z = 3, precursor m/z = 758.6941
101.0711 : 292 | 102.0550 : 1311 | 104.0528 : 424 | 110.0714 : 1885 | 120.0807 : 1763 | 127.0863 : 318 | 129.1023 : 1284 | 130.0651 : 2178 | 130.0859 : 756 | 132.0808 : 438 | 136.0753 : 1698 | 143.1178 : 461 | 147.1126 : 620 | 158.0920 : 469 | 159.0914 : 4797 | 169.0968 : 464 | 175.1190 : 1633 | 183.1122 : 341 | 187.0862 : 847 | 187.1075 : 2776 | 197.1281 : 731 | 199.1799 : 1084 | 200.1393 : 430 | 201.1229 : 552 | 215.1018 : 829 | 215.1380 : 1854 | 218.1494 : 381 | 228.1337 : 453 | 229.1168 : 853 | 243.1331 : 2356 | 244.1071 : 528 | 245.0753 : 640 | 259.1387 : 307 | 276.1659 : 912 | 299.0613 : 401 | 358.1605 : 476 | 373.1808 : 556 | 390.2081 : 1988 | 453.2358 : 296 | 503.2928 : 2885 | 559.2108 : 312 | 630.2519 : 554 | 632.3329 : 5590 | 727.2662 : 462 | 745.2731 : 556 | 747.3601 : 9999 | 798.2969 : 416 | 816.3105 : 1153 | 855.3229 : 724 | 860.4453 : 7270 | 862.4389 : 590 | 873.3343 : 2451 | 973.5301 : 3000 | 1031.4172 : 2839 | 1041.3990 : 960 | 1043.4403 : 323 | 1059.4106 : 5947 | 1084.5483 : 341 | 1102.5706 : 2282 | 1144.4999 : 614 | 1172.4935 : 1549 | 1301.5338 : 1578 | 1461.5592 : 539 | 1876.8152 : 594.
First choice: EEYHADAGWIEIIDELNTR (0.99)
Molecular formula: C100H148N26O35
Monoisotopic mass: 2273.0600 Da
Precursor error: +0.2 ppm
Fragment annotation:
747.3601 → y6
860.4453 → y7
1059.4106 → b9
632.3329 → y5
159.0914 → imm W
973.5301 → y8
503.2928 → y4
1031.4172 → a9
873.3343 → b8
243.1331 → IE internal
1102.5706 → y9
390.2081 → y3
110.0714 → imm H
215.1380 → IE-CO internal
136.0753 → imm Y
175.1190 → y1
1301.5338 → b11
1172.4935 → b10
102.0550 → a1
816.3105 → b7
1041.3990 → b9-H2O
276.1659 → y2
229.1168 → ID internal
855.3229 → b8-H2O
245.0753 → DE internal
1144.4999 → a10
373.1808 → y3-NH3
745.2731 → b6
630.2519 → b5
201.1229 → ID-CO internal
244.1071 → GW internal
358.1605 → IDE internal
158.0920 → y1-NH3
727.2662 → b6-H2O
228.1337 → LN internal
200.1393 → LN-CO internal
798.2969 → b7-H2O
1084.5483 → y9-H2O
559.2108 → b4
259.1387 → y2-NH3

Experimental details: Proteolysis was carried out with trypsin. Instrument = Q Exactive. Fragments with a clear isotope pattern were recalculated as singly charged ions.